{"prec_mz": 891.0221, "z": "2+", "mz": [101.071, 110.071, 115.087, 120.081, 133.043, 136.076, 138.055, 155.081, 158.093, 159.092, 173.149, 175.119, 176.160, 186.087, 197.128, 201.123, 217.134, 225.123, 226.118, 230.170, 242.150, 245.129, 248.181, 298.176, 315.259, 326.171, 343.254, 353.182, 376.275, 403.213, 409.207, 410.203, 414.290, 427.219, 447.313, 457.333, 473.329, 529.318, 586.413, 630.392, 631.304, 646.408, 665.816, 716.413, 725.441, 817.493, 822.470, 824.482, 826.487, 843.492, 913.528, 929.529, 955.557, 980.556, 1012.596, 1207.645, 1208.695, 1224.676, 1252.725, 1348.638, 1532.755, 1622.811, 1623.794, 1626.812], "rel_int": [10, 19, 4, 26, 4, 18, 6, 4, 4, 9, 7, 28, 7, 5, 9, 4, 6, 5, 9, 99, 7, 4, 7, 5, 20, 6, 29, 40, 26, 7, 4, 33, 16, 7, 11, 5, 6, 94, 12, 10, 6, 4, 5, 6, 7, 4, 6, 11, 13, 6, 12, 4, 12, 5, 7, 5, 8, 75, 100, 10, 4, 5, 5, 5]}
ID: [+229.1629]-LADPVTPVETILQR - 0.99
Theoretical neutral mass: 1780.0297 Da | Precursor error: -0.1 ppm | Cleavages seen: 7 of 13 | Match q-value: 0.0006 | From protein: Guanine nucleotide-binding protein-like 3-like protein (GNL3L, Q9NVN8) | Residues the ladder does not order: P4-V5, P7-E9, T10-Q13
Labelled peaks: y1 = 175.119; y5 = 630.392; y8 = 955.557; y11 = 1252.725; b1 = 343.254; b2 = 414.290; b3 = 529.318; b5 = 725.441; b6 = 826.487; y1-NH3 = 158.093; a1 = 315.259; int(PVT) = 298.176; int(PVE) = 326.171; int(TPVE) = 427.219; immonium Q = 101.071; cleaved tag = 230.170

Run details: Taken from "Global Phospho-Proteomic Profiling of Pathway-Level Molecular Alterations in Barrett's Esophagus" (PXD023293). The biological material was derived from Homo sapiens. Experimental condition: material: esophageal biopsy; multiplexed: Barrett's esophagus, paired adjacent normal and non-Barrett's control biopsies. Protein digestion was performed with trypsin. The mass spectrometer was Q Exactive HF-X. Processing: isotope clusters collapsed and converted to charge 1; other peaks left as measured.